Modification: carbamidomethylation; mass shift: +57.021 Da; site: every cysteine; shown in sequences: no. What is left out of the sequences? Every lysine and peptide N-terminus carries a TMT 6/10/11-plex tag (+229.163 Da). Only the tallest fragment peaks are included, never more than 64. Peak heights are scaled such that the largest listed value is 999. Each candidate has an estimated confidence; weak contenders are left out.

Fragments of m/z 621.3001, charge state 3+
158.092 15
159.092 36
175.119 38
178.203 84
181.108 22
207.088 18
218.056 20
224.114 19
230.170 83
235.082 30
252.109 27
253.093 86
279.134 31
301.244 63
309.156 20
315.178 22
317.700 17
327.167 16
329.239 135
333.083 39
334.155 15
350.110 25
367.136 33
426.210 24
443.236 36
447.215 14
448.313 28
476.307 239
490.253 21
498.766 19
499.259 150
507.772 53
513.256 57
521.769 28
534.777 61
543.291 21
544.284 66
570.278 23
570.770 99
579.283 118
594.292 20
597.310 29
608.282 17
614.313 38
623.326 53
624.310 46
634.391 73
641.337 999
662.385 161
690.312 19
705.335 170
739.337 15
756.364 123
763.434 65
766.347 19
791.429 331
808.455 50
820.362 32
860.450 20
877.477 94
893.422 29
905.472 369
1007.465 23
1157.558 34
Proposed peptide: VFWENHDPTQGM[+15.9949]R (confidence 99%)
Modifications: oxidation on M12; Molecular formula: C79[13C]4H121N22[15N]O24S; Explained intensity: 80%; Bonds covered: 9 of 12; From protein: Mitochondrial peptide methionine sulfoxide reductase (Msra, Q9D6Y7); Protein positions: 134-146; Species: Mus musculus; Observed mass: 1860.878 Da; Stretches of unproven order: T9-M12
Peak annotations:
641.337,y(6)-CH4SO
905.472,b(5)
791.429,b(4)
476.307,b(2)
705.335,y(6)
662.385,b(3)
329.239,b(1)
756.364,y(7)-CH4SO
579.283,b(7)²⁺
570.770,b(7)-NH3²⁺
877.477,a(5)
253.093,int HD
230.170,whole tag
634.391,a(3)
544.284,y(5)-CH4SO
763.434,a(4)
301.244,a(1)
513.256,b(6)-NH3²⁺
175.119,y(1)
443.236,y(4)-CH4SO
159.092,W immonium
1157.558,b(7)
367.136,int NHD
820.362,y(7)
893.422,y(8)-CH4SO
448.313,a(2)
521.769,b(6)²⁺
252.109,int NH
1007.465,y(9)-CH4SO
570.278,b(7)-H2O²⁺
315.178,y(3)-CH4SO
309.156,int PTQ-H2O
224.114,int NH-CO
608.282,y(5)
327.167,int PTQ
158.092,y(1)-NH3
334.155,int FW

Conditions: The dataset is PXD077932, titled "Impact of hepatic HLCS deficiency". The biological material was derived from Mus musculus. Sample conditions: run type: fraction series; material: liver; genotype: Hlcs floxed; time: 24 h fasted; tmt mix: eGFP-injected control and iCre-injected Hlcs liver knockout; fraction: 5. Protease used: trypsin. Fragmentation by HCD; spectra measured on Orbitrap Fusion Lumos.